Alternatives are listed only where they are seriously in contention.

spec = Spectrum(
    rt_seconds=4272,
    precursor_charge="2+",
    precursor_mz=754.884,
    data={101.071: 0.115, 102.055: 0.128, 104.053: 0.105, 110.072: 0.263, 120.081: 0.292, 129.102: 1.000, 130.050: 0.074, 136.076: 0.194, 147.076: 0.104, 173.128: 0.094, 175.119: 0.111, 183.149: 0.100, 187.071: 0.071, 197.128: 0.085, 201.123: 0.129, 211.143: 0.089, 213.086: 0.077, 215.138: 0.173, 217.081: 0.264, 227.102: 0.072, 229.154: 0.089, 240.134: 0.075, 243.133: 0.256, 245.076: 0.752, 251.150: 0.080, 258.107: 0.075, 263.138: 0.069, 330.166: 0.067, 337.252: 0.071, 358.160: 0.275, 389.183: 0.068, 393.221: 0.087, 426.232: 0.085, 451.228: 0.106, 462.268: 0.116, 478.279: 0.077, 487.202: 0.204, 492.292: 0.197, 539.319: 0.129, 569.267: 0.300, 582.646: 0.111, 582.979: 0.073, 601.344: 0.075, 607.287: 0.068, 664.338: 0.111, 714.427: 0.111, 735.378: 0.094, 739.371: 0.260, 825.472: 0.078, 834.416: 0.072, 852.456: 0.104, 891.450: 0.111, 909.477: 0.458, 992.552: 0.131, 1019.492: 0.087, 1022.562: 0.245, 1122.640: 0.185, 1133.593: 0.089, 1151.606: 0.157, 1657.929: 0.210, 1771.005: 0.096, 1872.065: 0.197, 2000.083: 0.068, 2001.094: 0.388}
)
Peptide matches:
1) DEIELGLGIHGEAGV: 0.99
PTMs: none | Theoretical neutral mass: 1507.7518 Da | Bonds covered: 7 of 14 | Measured neutral mass: 1507.753 Da | Residues the ladder does not order: D1-E2, G8-I9, H10-V15
Fragment assignments: 245.076 [b2], 909.477 [y10], 569.267 [y6], 358.160 [b3], 217.081 [a2], 110.072 [immonium H], 739.371 [y8], 1022.562 [y11], 487.202 [b4], 1151.606 [y12], 102.055 [immonium E], 664.338 [y7-H2O], 852.456 [y9], 1133.593 [y12-H2O], 258.107 [GEA internal], 330.166 [a3]

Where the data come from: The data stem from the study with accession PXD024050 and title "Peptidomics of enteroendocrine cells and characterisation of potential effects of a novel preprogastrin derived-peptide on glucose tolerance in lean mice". Sampled organism(s): Mus musculus. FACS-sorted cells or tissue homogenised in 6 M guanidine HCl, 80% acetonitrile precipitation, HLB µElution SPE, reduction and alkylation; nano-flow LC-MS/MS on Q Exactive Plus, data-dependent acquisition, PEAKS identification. The peptides were measured without protease digestion.